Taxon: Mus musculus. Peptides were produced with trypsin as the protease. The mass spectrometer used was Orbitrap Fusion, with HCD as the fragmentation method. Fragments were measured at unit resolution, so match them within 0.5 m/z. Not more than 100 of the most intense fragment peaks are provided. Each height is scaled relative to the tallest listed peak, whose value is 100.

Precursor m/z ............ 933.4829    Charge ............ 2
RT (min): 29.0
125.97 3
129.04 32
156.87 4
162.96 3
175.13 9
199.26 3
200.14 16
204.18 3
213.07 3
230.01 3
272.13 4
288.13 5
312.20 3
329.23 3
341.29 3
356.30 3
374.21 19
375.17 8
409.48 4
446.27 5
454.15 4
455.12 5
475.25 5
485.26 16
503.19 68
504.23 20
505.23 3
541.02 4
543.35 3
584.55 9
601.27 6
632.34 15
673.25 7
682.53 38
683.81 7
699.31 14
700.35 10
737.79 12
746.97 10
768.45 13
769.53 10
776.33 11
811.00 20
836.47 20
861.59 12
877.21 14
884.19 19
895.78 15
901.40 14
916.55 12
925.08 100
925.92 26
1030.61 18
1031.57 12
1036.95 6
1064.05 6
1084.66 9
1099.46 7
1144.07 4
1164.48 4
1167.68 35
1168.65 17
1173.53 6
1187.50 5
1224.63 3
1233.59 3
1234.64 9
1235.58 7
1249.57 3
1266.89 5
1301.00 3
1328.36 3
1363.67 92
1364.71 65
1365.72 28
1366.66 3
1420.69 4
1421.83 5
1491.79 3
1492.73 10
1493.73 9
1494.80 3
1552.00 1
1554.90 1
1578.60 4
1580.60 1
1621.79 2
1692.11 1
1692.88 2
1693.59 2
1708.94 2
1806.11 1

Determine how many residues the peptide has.
17 amino acid residues.

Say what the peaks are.
175.13 -> y(1) or b(2), 288.13 -> y(2), 356.30 -> b(4)-H2O, 374.21 -> b(4), 446.27 -> y(4), 475.25 -> a(5), 485.26 -> b(5)-H2O, 503.19 -> b(5), 504.23 -> b(5) M+1, 584.55 -> y(10)^2, 632.34 -> y(5), 682.53 -> y(12)^2, 699.31 -> b(7), 746.97 -> y(13)^2, 811.00 -> y(14)^2, 836.47 -> b(8), 916.55 -> y(8), 1030.61 -> y(9), 1031.57 -> y(9) M+1, 1167.68 -> y(10), 1168.65 -> y(10) M+1, 1234.64 -> b(12), 1235.58 -> b(12) M+1, 1249.57 -> y(11)-NH3, 1363.67 -> y(12), 1364.71 -> y(12) M+1, 1420.69 -> b(13), 1491.79 -> b(14), 1492.73 -> y(13), 1493.73 -> y(13) M+1, 1578.60 -> b(15)

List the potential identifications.
SSAKEPVHNQGVWASLR
Confidence in the match: almost certain, 99%

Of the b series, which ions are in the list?
b4, b5, b7, b8, b12, b13, b14 and b15.

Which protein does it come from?
Myotubularin-related protein 13 (Sbf2, E9PXF8), residues 1278 to 1294.